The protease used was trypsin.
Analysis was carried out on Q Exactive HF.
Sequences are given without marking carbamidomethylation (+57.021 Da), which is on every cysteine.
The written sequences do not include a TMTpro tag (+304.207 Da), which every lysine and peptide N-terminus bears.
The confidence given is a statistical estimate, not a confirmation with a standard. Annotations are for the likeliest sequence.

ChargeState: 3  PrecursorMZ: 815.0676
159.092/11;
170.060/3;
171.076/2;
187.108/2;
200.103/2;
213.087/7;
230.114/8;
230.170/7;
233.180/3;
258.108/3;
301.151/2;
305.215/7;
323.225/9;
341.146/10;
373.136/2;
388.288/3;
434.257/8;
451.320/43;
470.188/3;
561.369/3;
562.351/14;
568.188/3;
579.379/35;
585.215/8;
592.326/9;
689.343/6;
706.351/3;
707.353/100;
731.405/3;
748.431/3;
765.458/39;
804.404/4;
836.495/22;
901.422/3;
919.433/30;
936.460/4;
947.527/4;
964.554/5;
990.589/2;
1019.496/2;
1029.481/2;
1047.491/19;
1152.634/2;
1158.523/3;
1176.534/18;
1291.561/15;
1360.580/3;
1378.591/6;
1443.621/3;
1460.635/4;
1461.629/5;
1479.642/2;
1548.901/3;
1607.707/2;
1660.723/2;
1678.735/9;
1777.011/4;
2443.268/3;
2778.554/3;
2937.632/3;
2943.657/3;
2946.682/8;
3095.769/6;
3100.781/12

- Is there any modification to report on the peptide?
  Modifications to report: none.

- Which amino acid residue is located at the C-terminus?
  K (lysine).

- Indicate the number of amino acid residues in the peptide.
  Residue count: 16.

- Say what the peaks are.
  451.320 (y(1) +K); 579.379 (y(2) +Q); 765.458 (y(3) +W); 836.495 (y(4) +A); 964.554 (y(5) +Q); 1152.634 (y(7) +ST); 434.257 (b(1) +E); 592.326 (b(3) +GT); 707.353 (b(4) +D); 804.404 (b(5) +P); 919.433 (b(6) +D); 1047.491 (b(7) +Q); 1176.534 (b(8) +E); 1291.561 (b(9) +D); 1378.591 (b(10) +S); 1479.642 (b(11) +T); 1607.707 (b(12) +Q); 1678.735 (b(13) +A); 561.369 (y(2)-H2O); 562.351 (y(2)-NH3); 748.431 (y(3)-NH3); 947.527 (y(5)-NH3); 689.343 (b(4)-H2O); 901.422 (b(6)-H2O); 1029.481 (b(7)-H2O); 1158.523 (b(8)-H2O); 1360.580 (b(10)-H2O); 1461.629 (b(11)-H2O); 1660.723 (b(13)-H2O); 1019.496 (a(7)); 200.103 (internal QA); 213.087 (internal DP); 230.114 (internal TQ); 258.108 (internal QE); 301.151 (internal TQA); 341.146 (internal PDQ); 373.136 (internal DQE); 470.188 (internal PDQE); 585.215 (internal PDQED); 159.092 (immonium W); 305.215 (whole tag)

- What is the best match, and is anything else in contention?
  EGTDPDQEDSTQAWQK (99%)

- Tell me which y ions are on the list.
  y1, y2, y3, y4, y5 and y7.

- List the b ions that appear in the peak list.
  b1, b3, b4, b5, b6, b7, b8, b9, b10, b11, b12 and b13.

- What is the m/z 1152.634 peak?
  The annotation at m/z 1152.634 is y(7), which stands for the last 7 residues (STQAWQK), charge 1+.

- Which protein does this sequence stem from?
  Capping protein, Arp2/3 and myosin-I linker protein 3 (Carmil3, Q5XHY1), residues 1174 to 1189.